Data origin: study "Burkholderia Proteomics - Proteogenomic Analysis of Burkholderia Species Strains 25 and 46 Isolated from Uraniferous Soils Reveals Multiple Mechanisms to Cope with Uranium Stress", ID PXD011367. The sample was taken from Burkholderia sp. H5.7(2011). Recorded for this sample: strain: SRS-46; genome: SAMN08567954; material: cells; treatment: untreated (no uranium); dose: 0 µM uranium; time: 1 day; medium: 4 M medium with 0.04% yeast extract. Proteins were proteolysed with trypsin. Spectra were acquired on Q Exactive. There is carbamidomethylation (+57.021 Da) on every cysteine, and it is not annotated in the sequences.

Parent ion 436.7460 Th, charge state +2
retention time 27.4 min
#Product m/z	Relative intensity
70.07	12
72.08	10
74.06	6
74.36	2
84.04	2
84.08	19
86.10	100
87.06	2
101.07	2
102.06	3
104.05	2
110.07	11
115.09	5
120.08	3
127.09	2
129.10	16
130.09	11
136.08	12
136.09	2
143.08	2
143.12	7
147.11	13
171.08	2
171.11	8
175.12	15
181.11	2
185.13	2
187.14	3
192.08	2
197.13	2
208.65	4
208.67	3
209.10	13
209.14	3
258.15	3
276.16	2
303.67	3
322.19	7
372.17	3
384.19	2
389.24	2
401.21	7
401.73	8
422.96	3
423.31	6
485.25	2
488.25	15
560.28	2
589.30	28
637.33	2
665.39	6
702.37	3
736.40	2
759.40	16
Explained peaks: 175.12 is y1 +R, 401.21 is y3 +PE, 488.25 is y4 +S, 589.30 is y5 +T, 702.37 is y6 +L, 759.40 is y7 +G, 171.11 is b2 +LG, 384.19 is y3-NH3, 143.12 is a2, 70.07 is immonium P, 74.06 is immonium T, 84.04 is immonium E-H2O, 86.10 is immonium L/I, 102.06 is immonium E
Likeliest peptide: LGLTSPER
Confidence in the match: high, 99%
Next best: n/a
Elemental formula: C37H65N11O13
Calculated monoisotopic mass: 871.4763 Da
Cleavages seen: 6 of 7
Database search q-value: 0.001
Stretches of unproven order: P6-E7